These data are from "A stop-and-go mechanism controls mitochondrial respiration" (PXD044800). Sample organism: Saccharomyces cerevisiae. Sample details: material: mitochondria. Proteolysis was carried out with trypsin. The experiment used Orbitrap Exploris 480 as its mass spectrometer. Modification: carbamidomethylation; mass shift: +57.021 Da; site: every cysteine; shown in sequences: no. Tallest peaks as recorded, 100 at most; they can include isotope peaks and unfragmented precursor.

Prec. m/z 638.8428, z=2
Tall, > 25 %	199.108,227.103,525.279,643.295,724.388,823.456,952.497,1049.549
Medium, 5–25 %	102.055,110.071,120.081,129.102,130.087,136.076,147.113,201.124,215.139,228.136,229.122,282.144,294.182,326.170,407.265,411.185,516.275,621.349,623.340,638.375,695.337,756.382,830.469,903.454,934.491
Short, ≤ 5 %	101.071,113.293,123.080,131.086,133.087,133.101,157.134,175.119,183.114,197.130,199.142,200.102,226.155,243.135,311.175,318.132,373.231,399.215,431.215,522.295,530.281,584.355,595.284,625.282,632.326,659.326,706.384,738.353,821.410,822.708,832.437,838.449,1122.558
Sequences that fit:
#1 GGIPEVTTDIFK	very strong
Calculated monoisotopic mass: 1275.6711 Da; Precursor mass error: -0.0 ppm; Share of listed intensity explained: 77%; Source protein: Protein ECM18 (ECM18, Q04623); Location: 350-361; Protein's organism: Saccharomyces cerevisiae; Stretches of unproven order: G1-I3
Peak annotations: 147.113: y1 +K; 294.182: y2 +F; 407.265: y3 +I; 522.295: y4 +D; 623.340: y5 +T; 724.388: y6 +T; 823.456: y7 +V; 952.497: y8 +E; 1049.549: y9 +P; 525.279: y9++; 228.136: b3 +GGI; 129.102: y1-H2O; 130.087: y1-NH3; 706.384: y6-H2O; 934.491: y8-H2O; 516.275: y9-H2O++; 183.114: int(VT-H2O); 199.108: int(PE-CO); 201.124: int(VT); 227.103: int(PE); 318.132: int(TTD); 326.170: int(PEV); 431.215: int(EVTT); 643.295: int(PEVTTD); 102.055: immonium E; 120.081: immonium F